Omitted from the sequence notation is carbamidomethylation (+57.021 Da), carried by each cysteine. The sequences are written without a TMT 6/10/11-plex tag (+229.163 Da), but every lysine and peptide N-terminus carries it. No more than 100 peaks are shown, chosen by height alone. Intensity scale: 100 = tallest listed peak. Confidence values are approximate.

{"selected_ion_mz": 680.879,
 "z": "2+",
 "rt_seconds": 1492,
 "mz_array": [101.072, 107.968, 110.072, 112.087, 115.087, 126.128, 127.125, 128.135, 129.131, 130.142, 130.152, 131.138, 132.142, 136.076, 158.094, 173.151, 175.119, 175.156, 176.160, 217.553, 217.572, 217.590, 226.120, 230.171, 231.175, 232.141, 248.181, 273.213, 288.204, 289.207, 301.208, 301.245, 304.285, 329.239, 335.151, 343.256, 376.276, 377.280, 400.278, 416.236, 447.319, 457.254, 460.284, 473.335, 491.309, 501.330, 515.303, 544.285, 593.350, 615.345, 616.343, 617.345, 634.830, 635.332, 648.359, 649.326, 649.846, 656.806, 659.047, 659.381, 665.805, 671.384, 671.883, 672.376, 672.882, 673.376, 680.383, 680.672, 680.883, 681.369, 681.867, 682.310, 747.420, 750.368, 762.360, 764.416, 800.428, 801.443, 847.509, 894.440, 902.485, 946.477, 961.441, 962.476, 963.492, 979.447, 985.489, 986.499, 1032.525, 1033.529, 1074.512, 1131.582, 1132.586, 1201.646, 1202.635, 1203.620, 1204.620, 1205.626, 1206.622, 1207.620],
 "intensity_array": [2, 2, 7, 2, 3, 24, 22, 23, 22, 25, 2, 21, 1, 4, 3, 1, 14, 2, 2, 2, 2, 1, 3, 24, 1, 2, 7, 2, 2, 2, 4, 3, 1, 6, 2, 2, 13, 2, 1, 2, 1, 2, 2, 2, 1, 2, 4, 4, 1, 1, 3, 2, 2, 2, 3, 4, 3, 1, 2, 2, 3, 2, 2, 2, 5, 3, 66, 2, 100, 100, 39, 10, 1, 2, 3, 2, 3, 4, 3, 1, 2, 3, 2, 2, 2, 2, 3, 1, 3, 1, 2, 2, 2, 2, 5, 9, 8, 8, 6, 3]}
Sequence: VMHCLDK (confidence 0.99)
Mods: only the fixed ones
Chemical formula: C53[13C]8H103N13[15N]2O15S2
Calculated monoisotopic mass: 1359.7409 Da
Share of listed intensity explained: 43%
From protein: Cullin-3 (Cul3, B5DF89)
Taxon: Rattus norvegicus
Order taken from the database: C4-L5
Annotated peaks: y1 at 376.276, y2 at 491.309, y4 at 764.416, y6 at 1032.525, b1 at 329.239, b2 at 460.284, b6 at 985.489, a1 at 301.245, precursor-18(2+) at 671.883, precursor-17(2+) at 672.376, precursor(2+) at 680.883, immonium H at 110.072, whole tag at 230.171, reporter ion at 126.128, reporter ion at 127.125, reporter ion at 128.135, reporter ion at 129.131, reporter ion at 130.142, reporter ion at 131.138, reporter ion isotope at 132.142, whole tag isotope at 231.175, y1 isotope at 377.280, b6 isotope at 986.499, y6 isotope at 1033.529

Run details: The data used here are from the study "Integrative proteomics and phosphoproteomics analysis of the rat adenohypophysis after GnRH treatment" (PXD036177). Source species: Rattus norvegicus. Sample details: material: adenohypophysis; multiplexed conditions: negative control and GnRH (gonadorelin) treated. Digestion enzyme: trypsin. The peptide ions were fragmented by HCD; the mass spectrometer was Q Exactive HF.